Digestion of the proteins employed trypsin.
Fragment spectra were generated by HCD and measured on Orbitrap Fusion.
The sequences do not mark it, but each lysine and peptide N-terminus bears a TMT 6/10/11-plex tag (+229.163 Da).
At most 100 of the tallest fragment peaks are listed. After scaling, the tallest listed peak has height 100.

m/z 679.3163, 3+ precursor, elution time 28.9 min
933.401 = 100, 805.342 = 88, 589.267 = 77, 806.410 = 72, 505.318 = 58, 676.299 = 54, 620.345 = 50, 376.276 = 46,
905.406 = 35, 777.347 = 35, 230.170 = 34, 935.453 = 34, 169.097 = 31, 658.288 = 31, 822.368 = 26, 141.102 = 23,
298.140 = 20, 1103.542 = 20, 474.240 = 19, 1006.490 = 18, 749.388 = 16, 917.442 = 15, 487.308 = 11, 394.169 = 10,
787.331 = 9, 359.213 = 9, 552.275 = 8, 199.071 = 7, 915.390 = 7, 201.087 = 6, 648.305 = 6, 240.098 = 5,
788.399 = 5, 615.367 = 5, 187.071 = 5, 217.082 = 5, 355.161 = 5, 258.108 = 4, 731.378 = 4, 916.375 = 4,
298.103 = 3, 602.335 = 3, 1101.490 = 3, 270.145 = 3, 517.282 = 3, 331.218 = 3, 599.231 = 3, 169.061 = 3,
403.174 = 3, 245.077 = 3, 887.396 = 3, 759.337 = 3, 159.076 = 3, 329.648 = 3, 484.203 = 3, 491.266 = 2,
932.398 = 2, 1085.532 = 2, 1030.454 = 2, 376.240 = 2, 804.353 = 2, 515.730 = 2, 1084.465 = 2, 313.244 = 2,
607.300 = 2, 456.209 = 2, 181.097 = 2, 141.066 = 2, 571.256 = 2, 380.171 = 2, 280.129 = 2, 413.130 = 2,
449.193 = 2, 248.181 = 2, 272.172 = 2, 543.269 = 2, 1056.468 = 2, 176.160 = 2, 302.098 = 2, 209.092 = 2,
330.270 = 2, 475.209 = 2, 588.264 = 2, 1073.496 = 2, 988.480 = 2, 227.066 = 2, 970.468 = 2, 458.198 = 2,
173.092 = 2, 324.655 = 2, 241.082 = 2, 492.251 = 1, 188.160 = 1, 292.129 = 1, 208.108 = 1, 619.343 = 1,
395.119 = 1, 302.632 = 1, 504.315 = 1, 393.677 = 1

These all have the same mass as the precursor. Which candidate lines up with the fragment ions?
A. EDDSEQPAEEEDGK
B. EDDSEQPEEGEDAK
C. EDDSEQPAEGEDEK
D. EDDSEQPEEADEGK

Candidate C, EDDSEQPAEGEDEK.

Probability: 99%
Ion assignments: internal PA-CO (141.102); internal EG-CO (159.076); internal EG-H2O (169.061); internal PA (169.097); internal AE-CO (173.092); internal EG (187.071); internal SE-H2O (199.071); internal AE (201.087); internal SE (217.082); internal ED-H2O (227.066); cleaved tag (230.170); internal EQ-H2O (240.098); internal ED (245.077); internal EQ (258.108); internal PAE-H2O (280.129); internal PAE (298.140); internal GED (302.098); a1 (331.218); internal EQP (355.161); b1 (359.213); y1 (376.276); b2 (474.240); internal PAEGE (484.203); y2-H2O (487.308); y2 (505.318); y8-H2O²⁺ (543.269); y8²⁺ (552.275); b3-H2O (571.256); b3 (589.267); internal PAEGED (599.231); y3-H2O (602.335); y9-H2O²⁺ (607.300); y3 (620.345); a4 (648.305); b4-H2O (658.288); b4 (676.299); y4-H2O (731.378); y4 (749.388); a5 (777.347); b5-H2O (787.331); y5-H2O (788.399); b5 (805.342); y5 (806.410); a6 (905.406); b6-H2O (915.390); b6-NH3 (916.375); y6-H2O (917.442); b6 (933.401); y6 (935.453); y7-H2O (988.480); y7 (1006.490); b7 (1030.454); a8 (1073.496); b8-NH3 (1084.465); y8-H2O (1085.532); b8 (1101.490); y8 (1103.542)